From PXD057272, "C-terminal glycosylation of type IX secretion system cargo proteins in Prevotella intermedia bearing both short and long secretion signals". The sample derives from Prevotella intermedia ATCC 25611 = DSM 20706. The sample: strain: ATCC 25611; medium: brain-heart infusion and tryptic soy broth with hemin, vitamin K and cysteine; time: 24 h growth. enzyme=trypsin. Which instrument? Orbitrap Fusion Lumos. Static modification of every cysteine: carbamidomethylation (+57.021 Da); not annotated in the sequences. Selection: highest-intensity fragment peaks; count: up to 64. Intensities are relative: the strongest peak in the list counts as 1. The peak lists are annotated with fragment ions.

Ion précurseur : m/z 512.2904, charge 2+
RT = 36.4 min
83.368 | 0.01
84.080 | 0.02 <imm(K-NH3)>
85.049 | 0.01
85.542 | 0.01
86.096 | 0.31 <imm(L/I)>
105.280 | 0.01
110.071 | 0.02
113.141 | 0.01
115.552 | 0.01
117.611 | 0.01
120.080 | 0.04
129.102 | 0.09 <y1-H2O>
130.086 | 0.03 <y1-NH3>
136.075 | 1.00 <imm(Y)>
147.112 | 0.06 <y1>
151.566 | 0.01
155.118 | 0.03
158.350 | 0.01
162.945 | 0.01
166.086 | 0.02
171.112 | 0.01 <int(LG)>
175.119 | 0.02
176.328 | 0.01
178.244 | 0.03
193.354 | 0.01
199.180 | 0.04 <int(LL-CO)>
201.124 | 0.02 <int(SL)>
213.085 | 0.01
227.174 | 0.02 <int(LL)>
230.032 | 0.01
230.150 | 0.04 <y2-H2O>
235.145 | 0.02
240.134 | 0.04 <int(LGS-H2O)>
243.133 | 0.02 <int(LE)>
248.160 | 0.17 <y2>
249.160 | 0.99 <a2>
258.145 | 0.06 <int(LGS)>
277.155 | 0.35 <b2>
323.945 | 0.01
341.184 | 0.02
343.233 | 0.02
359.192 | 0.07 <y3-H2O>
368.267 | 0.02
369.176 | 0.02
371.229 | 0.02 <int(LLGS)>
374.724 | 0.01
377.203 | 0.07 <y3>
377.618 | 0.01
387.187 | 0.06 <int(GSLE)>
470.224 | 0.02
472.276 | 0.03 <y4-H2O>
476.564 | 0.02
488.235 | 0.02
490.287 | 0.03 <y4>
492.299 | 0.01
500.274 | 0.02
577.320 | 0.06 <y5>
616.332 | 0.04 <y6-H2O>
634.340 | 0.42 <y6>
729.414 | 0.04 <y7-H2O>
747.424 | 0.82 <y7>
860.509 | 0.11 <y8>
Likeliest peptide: YLLGSLETK
Match probability: 0.99
PTMs: none
Bond coverage: 8 of 8
Stretches of unproven order: none